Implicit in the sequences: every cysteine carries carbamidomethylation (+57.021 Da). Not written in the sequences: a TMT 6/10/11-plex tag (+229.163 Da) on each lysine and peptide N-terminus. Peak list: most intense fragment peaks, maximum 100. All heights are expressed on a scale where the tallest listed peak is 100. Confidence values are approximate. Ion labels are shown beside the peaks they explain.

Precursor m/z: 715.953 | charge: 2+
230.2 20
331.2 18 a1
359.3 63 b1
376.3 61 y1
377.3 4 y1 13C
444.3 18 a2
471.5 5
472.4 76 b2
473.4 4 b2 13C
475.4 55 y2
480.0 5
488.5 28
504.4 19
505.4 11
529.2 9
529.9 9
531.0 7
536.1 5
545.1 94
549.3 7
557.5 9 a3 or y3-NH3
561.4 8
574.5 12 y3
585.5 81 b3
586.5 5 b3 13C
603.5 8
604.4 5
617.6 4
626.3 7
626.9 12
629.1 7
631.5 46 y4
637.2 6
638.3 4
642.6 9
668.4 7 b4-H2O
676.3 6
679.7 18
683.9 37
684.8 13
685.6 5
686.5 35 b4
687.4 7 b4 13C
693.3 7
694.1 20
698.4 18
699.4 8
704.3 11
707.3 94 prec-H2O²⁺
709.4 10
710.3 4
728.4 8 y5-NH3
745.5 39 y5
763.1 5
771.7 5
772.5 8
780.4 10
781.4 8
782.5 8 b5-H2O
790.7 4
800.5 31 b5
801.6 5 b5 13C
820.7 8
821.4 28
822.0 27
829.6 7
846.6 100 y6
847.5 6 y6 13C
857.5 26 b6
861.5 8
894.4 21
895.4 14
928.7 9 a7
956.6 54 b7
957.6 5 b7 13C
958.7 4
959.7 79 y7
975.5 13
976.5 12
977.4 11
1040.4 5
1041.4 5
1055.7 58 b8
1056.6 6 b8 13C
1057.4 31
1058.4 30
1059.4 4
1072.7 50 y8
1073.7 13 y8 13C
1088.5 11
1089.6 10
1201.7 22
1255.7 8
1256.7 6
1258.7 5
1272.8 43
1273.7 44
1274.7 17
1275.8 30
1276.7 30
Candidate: EIITNGVVK
Confidence: 99%
Elemental formula: C59[13C]8H117N13[15N]2O18 | Calculated monoisotopic mass: 1429.8910 Da | Cleavages seen: 8 of 8 | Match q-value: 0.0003 | Residues whose order the peaks leave open: none

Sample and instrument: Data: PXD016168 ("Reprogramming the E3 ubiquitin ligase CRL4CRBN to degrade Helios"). The specimen is from Homo sapiens. The sample: run type: fraction series; strain: Jurkat; material: cells; health: T-cell acute lymphoblastic leukemia cell line; time: 4 hours; tmt channels: vehicle (DMSO) x3, ALV1 1 µM, ALV2 1 µM; fraction: 7. Enzyme: trypsin. Acquisition details: instrument Orbitrap Fusion Lumos, fragmentation CID. Fragment m/z values are accurate only to about 0.5.